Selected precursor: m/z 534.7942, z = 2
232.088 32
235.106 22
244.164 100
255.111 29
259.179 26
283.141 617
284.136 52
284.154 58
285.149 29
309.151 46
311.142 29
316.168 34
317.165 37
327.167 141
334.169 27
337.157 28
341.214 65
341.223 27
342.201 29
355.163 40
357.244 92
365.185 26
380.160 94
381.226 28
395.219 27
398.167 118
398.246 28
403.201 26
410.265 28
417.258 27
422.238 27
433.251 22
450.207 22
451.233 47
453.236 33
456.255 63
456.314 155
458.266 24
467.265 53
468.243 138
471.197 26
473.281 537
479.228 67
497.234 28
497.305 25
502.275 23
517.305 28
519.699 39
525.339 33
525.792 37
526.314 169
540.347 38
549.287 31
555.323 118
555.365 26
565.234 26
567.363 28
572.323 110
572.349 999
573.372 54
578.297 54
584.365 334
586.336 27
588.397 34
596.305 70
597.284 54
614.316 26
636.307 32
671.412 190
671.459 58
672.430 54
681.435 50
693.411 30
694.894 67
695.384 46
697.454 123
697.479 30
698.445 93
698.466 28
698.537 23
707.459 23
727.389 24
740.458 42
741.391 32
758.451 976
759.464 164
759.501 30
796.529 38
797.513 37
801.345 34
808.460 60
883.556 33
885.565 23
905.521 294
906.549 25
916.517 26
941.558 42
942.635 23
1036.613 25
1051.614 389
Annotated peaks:
  473.281 y4
  572.349 y5
  671.412 y6
  758.451 y7
  905.521 y8
  311.142 b2
  398.167 b3
  497.234 b4
  596.305 b5
  398.246 y3-H2O
  456.255 y4-NH3
  555.323 y5-NH3
  380.160 b3-H2O
  479.228 b4-H2O
  578.297 b5-H2O
  283.141 a2
  525.792 p-H2O 2+
  235.106 internal FS
Rank 1: YFSVVGQLR - 99%
PTMs: none; Chemical formula: C50H77N13O13; Calculated mass: 1067.5764 Da; Precursor error: -2.4 ppm; Cleavages seen: 5 of 8; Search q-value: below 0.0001; Taxon: Caulobacter vibrioides; Observed mass: 1067.574 Da

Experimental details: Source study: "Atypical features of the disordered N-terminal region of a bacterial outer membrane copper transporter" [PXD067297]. Sample organism: Caulobacter vibrioides NA1000. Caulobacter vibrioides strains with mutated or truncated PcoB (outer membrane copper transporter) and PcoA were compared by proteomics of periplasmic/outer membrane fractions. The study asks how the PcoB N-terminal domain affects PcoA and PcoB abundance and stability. For digestion, trypsin was used. The experiment used timsTOF Pro as its mass spectrometer.